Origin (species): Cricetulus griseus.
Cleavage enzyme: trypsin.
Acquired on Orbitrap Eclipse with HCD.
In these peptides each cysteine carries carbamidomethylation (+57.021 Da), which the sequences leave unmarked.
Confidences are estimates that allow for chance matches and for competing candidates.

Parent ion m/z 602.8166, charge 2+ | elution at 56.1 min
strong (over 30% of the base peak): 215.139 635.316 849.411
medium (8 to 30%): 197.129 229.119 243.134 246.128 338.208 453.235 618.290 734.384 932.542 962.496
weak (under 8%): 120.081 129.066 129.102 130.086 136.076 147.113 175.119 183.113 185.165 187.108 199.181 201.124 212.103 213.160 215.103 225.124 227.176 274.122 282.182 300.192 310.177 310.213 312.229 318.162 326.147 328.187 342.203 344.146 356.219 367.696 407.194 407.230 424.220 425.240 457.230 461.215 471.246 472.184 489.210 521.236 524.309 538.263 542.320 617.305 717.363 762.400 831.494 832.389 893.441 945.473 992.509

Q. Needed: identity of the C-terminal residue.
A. K (lysine).

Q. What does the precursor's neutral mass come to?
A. 1203.619 Da [(m/z − 1.00728) × 2].

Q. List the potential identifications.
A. ELLDVPNNYK
Estimated probability: 0.99
Competing matches: none

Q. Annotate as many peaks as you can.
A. {"129.102": "y1-H2O", "130.086": "y1-NH3", "136.076": "Imm-Y", "147.113": "y1", "187.108": "DV-CO internal", "197.129": "VP internal", "199.181": "LL-CO internal", "201.124": "LD-CO internal", "212.103": "PN internal", "215.103": "DV internal", "215.139": "a2", "225.124": "b2-H2O", "227.176": "LL internal", "229.119": "LD internal", "243.134": "b2", "310.177": "y2", "318.162": "y5(2+)", "326.147": "PNN internal", "328.187": "LDV internal", "338.208": "b3-H2O", "342.203": "LLD internal", "356.219": "b3", "367.696": "y6(2+)", "407.194": "y3-NH3", "424.220": "y3", "425.240": "LDVP internal", "453.235": "b4-H2O", "471.246": "b4", "489.210": "PNNY internal", "521.236": "y4-NH3", "538.263": "y4", "618.290": "y5-NH3", "635.316": "y5", "717.363": "y6-NH3", "734.384": "y6", "832.389": "y7-NH3", "849.411": "y7", "945.473": "y8-NH3", "962.496": "y8"}

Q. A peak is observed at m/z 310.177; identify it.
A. m/z 310.177 is identified as y2, representing the last 2 residues (YK), charge 1+.

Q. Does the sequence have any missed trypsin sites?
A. None.